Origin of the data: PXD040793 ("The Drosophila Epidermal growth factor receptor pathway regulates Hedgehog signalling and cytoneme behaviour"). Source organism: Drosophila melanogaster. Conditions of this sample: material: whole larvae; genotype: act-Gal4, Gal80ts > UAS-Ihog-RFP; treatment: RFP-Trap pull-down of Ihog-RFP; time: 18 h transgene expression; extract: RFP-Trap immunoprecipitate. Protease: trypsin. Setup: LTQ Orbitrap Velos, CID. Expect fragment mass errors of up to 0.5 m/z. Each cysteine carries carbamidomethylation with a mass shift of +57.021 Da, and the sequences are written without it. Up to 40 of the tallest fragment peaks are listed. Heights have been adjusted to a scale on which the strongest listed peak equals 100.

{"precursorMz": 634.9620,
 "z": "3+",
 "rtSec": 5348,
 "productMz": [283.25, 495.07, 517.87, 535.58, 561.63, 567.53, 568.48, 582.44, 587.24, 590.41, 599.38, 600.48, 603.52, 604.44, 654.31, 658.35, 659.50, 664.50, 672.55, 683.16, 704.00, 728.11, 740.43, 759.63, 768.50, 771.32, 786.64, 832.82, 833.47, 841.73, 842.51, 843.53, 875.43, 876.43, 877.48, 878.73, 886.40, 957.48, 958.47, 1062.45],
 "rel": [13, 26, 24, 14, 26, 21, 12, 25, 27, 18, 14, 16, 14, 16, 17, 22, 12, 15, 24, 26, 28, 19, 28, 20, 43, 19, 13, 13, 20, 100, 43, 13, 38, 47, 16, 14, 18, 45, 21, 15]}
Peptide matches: {"GYFEVTHDITQYCAAK": 0.99}
PTMs: only the fixed ones
Formula: C85H123N21O27S
Monoisotopic mass: 1901.8618 Da
Protein: Catalase (Cat, P17336)
Species: Drosophila melanogaster
Stretches of unproven order: G1-F3, T6-H7, D8-I9, Q11-Y12, C13-K16
Ions assigned:
740.43 y6
535.58 y9++
654.31 y11++
704.00 y12++
768.50 y13++
1062.45 b9
582.44 b10++
728.11 b12++
841.73 y14++ or y7